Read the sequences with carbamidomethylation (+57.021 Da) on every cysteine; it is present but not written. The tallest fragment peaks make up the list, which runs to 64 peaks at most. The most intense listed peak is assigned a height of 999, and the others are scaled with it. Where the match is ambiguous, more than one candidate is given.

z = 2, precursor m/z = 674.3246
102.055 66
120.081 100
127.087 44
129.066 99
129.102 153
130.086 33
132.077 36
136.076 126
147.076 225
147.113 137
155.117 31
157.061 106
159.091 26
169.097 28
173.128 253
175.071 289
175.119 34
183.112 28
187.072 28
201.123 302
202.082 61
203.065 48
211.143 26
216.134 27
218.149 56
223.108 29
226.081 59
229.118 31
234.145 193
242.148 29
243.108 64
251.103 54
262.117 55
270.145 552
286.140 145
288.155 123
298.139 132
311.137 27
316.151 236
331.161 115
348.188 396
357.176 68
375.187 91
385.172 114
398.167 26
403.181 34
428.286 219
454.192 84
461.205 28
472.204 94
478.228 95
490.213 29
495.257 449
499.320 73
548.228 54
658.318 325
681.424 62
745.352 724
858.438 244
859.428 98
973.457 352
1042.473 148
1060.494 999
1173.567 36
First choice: SSISDLSYFNSK (99%)
PTMs: none; Chemical formula: C59H90N14O22; Monoisotopic mass: 1346.6354 Da; Bonds covered: 10 of 11; Precursor neutral mass: 1346.635 Da; Order taken from the database: none
Marked peaks:
y1 147.113
y2 234.145
y3 348.188
y4 495.257
y5 658.318
y6 745.352
y7 858.438
y8 973.457
y9 1060.494
y10 1173.567
b2 175.071
b3 288.155
b4 375.187
b5 490.213
y1-H2O 129.102
y1-NH3 130.086
y2-H2O 216.134
y3-NH3 331.161
y4-NH3 478.228
y9-H2O 1042.473
b2-H2O 157.061
b3-H2O 270.145
b4-H2O 357.176
b5-H2O 472.204
a2 147.076
int(SI-CO) 173.128
int(SI-H2O) 183.112
int(SI) 201.123
int(NS) 202.082
int(SD) 203.065
int(SY-CO) 223.108
int(DL) 229.118
int(SY) 251.103
int(FN) 262.117
int(ISD-H2O) 298.139
int(YF) 311.137
int(ISD) 316.151
int(SISD) 403.181
F immonium 120.081
Y immonium 136.076

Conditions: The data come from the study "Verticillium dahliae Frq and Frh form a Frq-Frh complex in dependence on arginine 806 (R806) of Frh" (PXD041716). The sample was taken from Verticillium dahliae JR2. Conditions of this sample: strain: JR2; material: mycelium; medium: simulated xylem medium; time: 2 days; extract: GFP pull-down eluate. Proteins were proteolysed with trypsin. Source instrument: Q Exactive HF. Processing: isotope clusters collapsed and converted to charge 1; other peaks left as measured.